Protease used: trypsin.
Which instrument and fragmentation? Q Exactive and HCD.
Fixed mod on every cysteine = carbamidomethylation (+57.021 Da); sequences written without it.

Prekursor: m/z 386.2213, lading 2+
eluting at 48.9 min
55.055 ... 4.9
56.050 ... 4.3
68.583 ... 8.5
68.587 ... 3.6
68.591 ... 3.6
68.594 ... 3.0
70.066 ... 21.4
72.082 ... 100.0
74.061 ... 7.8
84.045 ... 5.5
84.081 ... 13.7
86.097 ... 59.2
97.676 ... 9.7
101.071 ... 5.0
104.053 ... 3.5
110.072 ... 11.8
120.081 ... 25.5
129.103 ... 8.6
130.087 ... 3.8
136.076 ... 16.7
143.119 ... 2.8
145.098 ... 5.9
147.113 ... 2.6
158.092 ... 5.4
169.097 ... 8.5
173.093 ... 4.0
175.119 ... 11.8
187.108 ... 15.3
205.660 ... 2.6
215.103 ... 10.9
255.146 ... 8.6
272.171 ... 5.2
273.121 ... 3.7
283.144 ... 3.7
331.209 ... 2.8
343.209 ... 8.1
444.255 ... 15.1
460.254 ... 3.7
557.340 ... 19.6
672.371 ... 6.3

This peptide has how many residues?
7 amino acid residues.

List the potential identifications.
VDLTAPR, probability 99%

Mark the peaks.
70.066 (Imm-P), 72.082 (Imm-V), 74.061 (Imm-T), 86.097 (Imm-L/I), 145.098 (int TA-CO), 158.092 (y1-NH3), 169.097 (int AP), 173.093 (int TA), 175.119 (y1), 187.108 (a2), 215.103 (b2), 255.146 (y2-NH3), 272.171 (y2), 343.209 (y3), 444.255 (y4), 557.340 (y5), 672.371 (y6)

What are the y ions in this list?
y1, y2, y3, y4, y5 and y6.

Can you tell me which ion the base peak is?
m/z 72.082, ion Imm-V, the immonium ion of valine.